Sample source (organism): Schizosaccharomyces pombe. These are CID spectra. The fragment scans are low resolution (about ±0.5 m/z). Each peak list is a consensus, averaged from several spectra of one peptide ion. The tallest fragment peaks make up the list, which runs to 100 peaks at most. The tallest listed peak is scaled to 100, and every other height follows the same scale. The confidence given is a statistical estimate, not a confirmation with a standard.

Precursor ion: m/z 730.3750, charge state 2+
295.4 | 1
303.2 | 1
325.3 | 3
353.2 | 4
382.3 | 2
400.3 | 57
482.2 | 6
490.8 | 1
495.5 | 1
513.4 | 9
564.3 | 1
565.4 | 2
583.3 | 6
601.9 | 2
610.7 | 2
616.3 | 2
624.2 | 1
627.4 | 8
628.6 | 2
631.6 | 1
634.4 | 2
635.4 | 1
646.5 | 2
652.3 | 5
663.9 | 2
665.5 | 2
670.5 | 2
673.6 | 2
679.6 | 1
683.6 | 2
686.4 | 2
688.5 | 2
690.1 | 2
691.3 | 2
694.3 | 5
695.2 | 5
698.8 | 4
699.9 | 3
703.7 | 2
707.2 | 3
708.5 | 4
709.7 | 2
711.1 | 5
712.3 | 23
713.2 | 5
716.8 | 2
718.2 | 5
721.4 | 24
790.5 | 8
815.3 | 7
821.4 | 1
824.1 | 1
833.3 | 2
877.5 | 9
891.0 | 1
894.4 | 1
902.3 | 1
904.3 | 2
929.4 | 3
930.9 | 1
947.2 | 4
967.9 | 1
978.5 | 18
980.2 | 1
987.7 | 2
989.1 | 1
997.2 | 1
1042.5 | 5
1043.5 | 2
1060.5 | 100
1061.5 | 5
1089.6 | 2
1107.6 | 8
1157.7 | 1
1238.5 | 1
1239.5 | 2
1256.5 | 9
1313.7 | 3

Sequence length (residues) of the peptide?
14 residues.

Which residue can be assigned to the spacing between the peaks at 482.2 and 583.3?
The residue mass of threonine (T) is 101.0, which matches the gap of 101.1.

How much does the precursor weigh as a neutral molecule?
First m/z − 1.00728, then × 2: 1458.735 Da.

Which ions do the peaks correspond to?
400.3 = y4, 513.4 = y5 +L, 627.4 = y6 +N, 790.5 = y7 +Y, 877.5 = y8 +S, 978.5 = y9 +T, 1107.6 = y10 +E, 353.2 = b4, 482.2 = b5 +E, 583.3 = b6 +T, 1060.5 = b10, 1256.5 = b12 +PV, 1313.7 = b13 +G, 382.3 = y4-H2O, 565.4 = b6-H2O, 652.3 = b7-H2O, 815.3 = b8-H2O, 929.4 = b9-H2O, 1042.5 = b10-H2O, 325.3 = a4, 721.4 = prec-H2O(2+), 628.6 = y6 iso1, 1061.5 = b10 iso1

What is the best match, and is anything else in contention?
Q(pyro)GAIETSYNLPVGK (very strong, 99%)

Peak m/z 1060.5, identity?
That peak, m/z 1060.5, is b10: the first 10 residues (QGAIETSYNL), charge 1+.

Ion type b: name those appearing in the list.
b4, b5, b6, b10, b12 and b13.

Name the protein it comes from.
Putative thiosulfate sulfurtransferase, mitochondrial (SPAC4H3.07c, Q10215), residues 60 to 73.

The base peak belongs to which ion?
The ion b10 accounts for m/z 1060.5: the first 10 residues (QGAIETSYNL), charge 1+.